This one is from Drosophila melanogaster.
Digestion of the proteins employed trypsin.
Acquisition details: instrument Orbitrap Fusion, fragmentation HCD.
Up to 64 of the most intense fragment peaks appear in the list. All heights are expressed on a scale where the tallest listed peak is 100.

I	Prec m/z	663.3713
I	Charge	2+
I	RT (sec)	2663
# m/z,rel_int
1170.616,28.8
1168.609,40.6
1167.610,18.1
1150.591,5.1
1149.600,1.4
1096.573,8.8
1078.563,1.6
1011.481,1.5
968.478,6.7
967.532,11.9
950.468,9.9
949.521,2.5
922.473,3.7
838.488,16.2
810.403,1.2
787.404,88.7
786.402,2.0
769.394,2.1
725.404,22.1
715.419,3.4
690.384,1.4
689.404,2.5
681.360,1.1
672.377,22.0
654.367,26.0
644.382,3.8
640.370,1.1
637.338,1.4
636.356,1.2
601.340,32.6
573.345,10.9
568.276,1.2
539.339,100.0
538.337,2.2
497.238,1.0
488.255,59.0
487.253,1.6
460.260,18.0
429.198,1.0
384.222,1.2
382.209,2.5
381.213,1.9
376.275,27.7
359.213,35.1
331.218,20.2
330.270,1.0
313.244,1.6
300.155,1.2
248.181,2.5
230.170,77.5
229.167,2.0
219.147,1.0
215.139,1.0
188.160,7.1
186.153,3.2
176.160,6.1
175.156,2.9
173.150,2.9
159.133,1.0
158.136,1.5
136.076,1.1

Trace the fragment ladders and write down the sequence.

The 2+ precursor ion, m/z 663.3713, has neutral mass 1324.728 Da.

The y series is read from the C-terminus and starts from water plus a proton (19.018):
y1 376.275: +357.257 = K(+229.16)
y2 539.339: +163.064 = Y
y3 654.367: +115.028 = D
y4 725.404: +71.037 = A
y5 838.488: +113.084 = L/I
y6 967.532: +129.044 = E
From the last y ion to the whole peptide (MH+): 358.20 = E with the terminal +229.16

b series, N-terminal end first, starting from the mass of a proton (1.007):
b1 359.213: +358.206 = E with the terminal +229.16
b2 488.255: +129.042 = E
b3 601.340: +113.085 = L/I
b4 672.377: +71.037 = A
b5 787.404: +115.027 = D
b6 950.468: +163.064 = Y
MH+ less water exceeds the last b ion by 357.26, corresponding to K(+229.16)

The assignment is (+229.16)-EELADYK(+229.16), and calculation gives its mass as 1324.728 Da. Telling L from I takes more than these masses.

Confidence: 99%
Matched peaks:
m/z 376.275: y1 +K(+229.16)
m/z 539.339: y2 +Y
m/z 654.367: y3 +D
m/z 725.404: y4 +A
m/z 838.488: y5 +L
m/z 967.532: y6 +E
m/z 359.213: b1 +(+229.16)-E
m/z 488.255: b2 +E
m/z 601.340: b3 +L
m/z 672.377: b4 +A
m/z 787.404: b5 +D
m/z 950.468: b6 +Y
m/z 636.356: y3-H2O
m/z 637.338: y3-NH3
m/z 949.521: y6-H2O
m/z 769.394: b5-H2O
m/z 331.218: a1
m/z 460.260: a2
m/z 573.345: a3
m/z 644.382: a4
m/z 922.473: a6
m/z 300.155: internal-LAD
m/z 429.198: internal-ELAD
m/z 136.076: imm(Y)
m/z 230.170: cleaved tag